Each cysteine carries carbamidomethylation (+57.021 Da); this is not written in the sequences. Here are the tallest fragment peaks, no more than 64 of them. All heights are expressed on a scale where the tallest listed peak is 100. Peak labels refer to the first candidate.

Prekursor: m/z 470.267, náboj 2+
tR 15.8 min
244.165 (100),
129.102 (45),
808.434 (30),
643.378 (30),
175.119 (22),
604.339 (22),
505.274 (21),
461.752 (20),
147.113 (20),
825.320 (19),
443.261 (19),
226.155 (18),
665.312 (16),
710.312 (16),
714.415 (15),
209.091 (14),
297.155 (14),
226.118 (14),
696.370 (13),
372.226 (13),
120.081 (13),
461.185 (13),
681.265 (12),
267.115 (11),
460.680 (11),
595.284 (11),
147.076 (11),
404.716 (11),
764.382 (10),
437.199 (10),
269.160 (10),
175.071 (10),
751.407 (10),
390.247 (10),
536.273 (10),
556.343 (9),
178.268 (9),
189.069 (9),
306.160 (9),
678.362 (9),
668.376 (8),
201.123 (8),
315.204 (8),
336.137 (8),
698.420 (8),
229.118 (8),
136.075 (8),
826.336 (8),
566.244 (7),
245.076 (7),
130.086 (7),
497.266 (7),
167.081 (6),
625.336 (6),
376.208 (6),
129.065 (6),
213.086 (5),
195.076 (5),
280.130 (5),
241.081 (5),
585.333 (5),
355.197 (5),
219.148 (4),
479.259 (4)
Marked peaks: y1-18 129.102, y1-17 130.086, y1 147.113, b2-17 209.091, b2 226.118, y2-18 226.155, y2 244.165, b4-17 437.199, parent-17(2+) 461.752, a6 668.376, b6-18 678.362, b6 696.370, y6 714.415
Interpretation: QPDIKNPK, probable, 85%
PTMs: none | Elemental formula: C41H70N12O13 | Matched intensity: 35% | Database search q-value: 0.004 | Precursor neutral mass: 938.519 Da | Order not shown by the fragments: Q1-P2, D3-N6
Probably mixed in: MGFVDSKR (2+), giving y1 175.119, b2 189.069, b3 336.137, y3 390.247, y4 505.274, y5 604.339, y6 751.407, y7 808.434

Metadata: Sampled organism(s): Mus musculus. Conditions of this sample: material: kidney; time: adult; extract: 80S ribosome (monosome) proteins. The peptides come from proteins digested with trypsin. MS/MS on Orbitrap Fusion Lumos, fragmentation by HCD.